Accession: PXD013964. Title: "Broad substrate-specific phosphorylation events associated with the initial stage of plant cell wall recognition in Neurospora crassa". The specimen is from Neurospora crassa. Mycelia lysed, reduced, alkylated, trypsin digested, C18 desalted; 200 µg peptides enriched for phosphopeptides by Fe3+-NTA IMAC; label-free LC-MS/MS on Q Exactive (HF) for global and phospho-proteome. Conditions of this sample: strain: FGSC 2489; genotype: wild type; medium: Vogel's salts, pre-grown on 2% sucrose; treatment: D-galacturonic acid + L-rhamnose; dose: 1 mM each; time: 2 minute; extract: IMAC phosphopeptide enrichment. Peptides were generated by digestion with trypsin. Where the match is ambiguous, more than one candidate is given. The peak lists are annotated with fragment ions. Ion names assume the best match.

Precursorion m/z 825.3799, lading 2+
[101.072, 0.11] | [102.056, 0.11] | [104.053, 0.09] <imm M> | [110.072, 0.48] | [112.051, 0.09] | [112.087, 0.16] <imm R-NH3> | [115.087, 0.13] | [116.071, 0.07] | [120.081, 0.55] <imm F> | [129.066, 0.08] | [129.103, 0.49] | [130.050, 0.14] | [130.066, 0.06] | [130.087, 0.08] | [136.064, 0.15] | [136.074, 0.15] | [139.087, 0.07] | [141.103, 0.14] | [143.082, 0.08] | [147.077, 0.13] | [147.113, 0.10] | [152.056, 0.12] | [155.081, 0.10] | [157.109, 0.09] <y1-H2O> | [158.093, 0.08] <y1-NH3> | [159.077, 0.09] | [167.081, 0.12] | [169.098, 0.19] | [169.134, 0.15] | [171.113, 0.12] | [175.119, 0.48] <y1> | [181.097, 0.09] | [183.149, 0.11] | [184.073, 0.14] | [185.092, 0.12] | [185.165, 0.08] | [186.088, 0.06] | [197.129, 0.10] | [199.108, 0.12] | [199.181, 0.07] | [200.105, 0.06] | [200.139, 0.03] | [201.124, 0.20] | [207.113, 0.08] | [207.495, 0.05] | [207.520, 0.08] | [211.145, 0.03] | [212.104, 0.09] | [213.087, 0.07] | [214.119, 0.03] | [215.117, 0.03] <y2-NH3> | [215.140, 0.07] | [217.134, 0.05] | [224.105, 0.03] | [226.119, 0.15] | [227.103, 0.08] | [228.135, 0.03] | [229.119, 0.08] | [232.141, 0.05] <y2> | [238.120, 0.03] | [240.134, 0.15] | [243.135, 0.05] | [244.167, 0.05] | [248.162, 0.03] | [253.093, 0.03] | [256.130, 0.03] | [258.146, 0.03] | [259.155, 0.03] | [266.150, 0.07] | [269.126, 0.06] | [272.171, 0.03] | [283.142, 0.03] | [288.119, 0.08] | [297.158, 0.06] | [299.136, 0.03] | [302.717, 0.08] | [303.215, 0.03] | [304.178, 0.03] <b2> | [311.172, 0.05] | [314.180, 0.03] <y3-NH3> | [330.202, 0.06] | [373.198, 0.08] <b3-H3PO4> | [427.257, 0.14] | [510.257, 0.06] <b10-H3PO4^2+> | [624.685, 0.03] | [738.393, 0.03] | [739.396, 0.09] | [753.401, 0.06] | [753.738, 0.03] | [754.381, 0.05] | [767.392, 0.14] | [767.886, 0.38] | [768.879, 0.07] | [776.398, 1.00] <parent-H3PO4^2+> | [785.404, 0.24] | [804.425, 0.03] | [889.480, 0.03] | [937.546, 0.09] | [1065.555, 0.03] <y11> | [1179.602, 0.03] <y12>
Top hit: RFS[+79.9663]NGGFTLGAMVGR
Assignment confidence: 90%
Chemical formula: C68H109N22O22PS | Calculated mass: 1648.7545 Da | Mass error: -5.6 ppm | Share of listed intensity explained: 26% | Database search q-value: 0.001 | Protein match: MYG1 protein (NCU03859, Q7RW75) | Position in protein: 174-188 | Species: Neurospora crassa | Precursor neutral mass: 1648.745 Da | Order not shown by the fragments: R1-F2, G5-V13